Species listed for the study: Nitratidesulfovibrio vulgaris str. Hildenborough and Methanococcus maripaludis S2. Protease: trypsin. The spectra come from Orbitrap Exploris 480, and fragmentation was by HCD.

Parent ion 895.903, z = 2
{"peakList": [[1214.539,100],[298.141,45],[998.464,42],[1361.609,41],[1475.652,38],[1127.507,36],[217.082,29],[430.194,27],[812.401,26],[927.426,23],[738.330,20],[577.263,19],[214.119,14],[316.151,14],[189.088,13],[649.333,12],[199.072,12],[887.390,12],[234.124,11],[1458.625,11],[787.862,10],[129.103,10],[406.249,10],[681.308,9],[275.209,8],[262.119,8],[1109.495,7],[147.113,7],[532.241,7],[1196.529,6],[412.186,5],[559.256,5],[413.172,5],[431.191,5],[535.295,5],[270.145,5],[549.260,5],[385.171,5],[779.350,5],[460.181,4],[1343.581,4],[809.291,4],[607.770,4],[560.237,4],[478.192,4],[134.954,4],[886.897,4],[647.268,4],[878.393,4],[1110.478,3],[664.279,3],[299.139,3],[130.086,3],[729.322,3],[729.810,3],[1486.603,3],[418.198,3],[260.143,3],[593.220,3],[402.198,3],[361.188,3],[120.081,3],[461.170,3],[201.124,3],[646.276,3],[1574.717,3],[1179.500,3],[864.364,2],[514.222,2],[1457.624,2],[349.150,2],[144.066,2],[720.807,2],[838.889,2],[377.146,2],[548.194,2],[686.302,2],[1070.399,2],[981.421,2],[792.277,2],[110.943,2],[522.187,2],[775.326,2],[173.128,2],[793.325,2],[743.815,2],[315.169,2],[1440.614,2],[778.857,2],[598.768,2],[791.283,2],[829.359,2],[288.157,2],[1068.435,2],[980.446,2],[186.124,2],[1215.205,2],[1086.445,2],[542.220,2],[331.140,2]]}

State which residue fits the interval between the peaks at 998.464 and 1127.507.
It works out to 129.043, which fits glutamate (E) (residue mass 129.043).

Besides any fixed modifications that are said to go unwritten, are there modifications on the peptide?
No, none.

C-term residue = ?
Lysine (K)

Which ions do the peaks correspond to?
147.113 = y1+ | 275.209 = y2+ | 406.249 = y3+ | 535.295 = y4+ | 649.333 = y5+ | 812.401 = y6+ | 927.426 = y7+ | 998.464 = y8+ | 1127.507 = y9+ | 1214.539 = y10+ | 607.770 = y10++ | 1361.609 = y11+ | 681.308 = y11++ | 1475.652 = y12+ | 738.330 = y12++ | 1574.717 = y13+ | 787.862 = y13++ | 217.082 = b2+ | 316.151 = b3+ | 430.194 = b4+ | 577.263 = b5+ | 129.103 = y1-H2O+ | 130.086 = y1-NH3+ | 980.446 = y8-H2O+ | 1109.495 = y9-H2O+ | 1110.478 = y9-NH3+ | 1196.529 = y10-H2O+ | 598.768 = y10-H2O++ | 1458.625 = y12-NH3+ | 729.322 = y12-H2O++ | 729.810 = y12-NH3++ | 778.857 = y13-H2O++ | 779.350 = y13-NH3++ | 199.072 = b2-H2O+ | 298.141 = b3-H2O+ | 412.186 = b4-H2O+ | 413.172 = b4-NH3+ | 559.256 = b5-H2O+ | 560.237 = b5-NH3+ | 647.268 = b6-NH3+ | 775.326 = b7-H2O+ | 189.088 = a2+ | 288.157 = a3+ | 402.198 = a4+ | 886.897 = prec-H2O++ | 887.390 = prec-NH3++ | 173.128 = int(TV-CO) | 186.124 = int(VN-CO) | 201.124 = int(TV) | 214.119 = int(VN) | 234.124 = int(NF-CO) | 260.143 = int(MK) | 262.119 = int(NF) | 315.169 = int(TVN) | 331.140 = int(NFS-H2O) | 349.150 = int(NFS) | 361.188 = int(VNF) | 478.192 = int(NFSE) | 522.187 = int(DYNE) | 120.081 = imm(F)

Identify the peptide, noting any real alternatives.
  DTVNFSEADYNEMKK, 99%